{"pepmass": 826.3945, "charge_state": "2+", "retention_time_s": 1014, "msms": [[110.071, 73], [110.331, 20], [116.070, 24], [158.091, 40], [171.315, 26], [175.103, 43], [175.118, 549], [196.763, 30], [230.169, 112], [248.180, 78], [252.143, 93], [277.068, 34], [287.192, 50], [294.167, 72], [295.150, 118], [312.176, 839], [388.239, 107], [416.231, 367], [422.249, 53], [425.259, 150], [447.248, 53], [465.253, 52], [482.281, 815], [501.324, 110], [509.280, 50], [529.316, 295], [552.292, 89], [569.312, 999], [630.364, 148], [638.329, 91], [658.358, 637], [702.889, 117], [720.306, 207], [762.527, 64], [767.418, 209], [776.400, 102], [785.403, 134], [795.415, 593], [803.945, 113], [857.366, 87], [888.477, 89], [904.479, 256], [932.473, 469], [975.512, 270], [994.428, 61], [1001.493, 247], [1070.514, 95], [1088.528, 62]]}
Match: [TMT6plex]-GEIEHHC[Trioxidation]SGLHR
Probability correct: 90%
Mods: a TMT 6/10/11-plex tag on the N-terminus and trioxidation on C7; Elemental formula: C64[13C]4H107N22[15N]O23S; Theoretical neutral mass: 1650.7735 Da; Backbone bonds with an ion: 11 of 11; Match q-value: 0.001
Labelled peaks: {"110.071": "immonium H", "158.091": "y1-NH3", "175.118": "y1", "230.169": "whole tag", "287.192": "b1", "294.167": "y2-H2O", "295.150": "y2-NH3", "312.176": "y2", "388.239": "a2", "416.231": "b2", "425.259": "y3", "465.253": "y4-NH3", "482.281": "y4", "501.324": "a3", "529.316": "b3", "569.312": "y5", "630.364": "a4", "658.358": "b4", "720.306": "y6", "767.418": "a5", "795.415": "b5", "857.366": "y7", "904.479": "a6", "932.473": "b6", "994.428": "y8"}

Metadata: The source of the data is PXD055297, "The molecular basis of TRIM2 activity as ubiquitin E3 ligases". The study's record names Homo sapiens and Mus musculus. Conditions of this sample: method: TMT isobaric labelling, high pH reversed-phase fractionation, nanoLC-MS/MS DDA; fraction: fraction 3. Protein digestion was performed with trypsin. Fragmentation mode: HCD.